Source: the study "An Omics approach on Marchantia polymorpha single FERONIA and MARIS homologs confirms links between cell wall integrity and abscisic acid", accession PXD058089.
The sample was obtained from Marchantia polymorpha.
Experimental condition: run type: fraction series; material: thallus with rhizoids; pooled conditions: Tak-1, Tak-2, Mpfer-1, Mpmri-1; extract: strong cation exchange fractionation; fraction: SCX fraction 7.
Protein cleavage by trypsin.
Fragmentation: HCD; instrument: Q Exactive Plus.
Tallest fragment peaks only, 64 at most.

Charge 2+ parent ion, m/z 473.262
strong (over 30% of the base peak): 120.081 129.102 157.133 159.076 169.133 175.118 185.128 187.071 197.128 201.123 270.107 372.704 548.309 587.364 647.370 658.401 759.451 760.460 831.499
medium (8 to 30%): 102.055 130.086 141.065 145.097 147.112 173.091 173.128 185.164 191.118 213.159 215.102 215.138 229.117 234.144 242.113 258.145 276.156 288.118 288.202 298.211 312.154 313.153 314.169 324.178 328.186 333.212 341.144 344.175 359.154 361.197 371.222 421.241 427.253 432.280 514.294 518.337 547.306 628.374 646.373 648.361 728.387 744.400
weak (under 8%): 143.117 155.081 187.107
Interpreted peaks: y1 at 175.118; y2 at 361.197; y4 at 587.364; y5 at 658.401; y6 at 759.451; b2 at 187.071; b3 at 288.118; b4 at 359.154; y6-H2O^2 at 371.222; b3-H2O at 270.107; b4-H2O at 341.144; a2 at 159.076
Shortlist: {"DATAIIWR": "confident, 99%"}
PTMs: none
Elemental formula: C43H68N12O12
Theoretical neutral mass: 944.5080 Da
Explained intensity: 32%
Observed mass: 944.509 Da
Order taken from the database: D1-A2
Likely co-fragmented peptide: LALVDVVSK (2+, m/z 472.29): y1 at 147.112; b2 at 185.128; y2 at 234.144; b3 at 298.211; y3 at 333.212; y4 at 432.280; y5 at 547.306; y6 at 646.373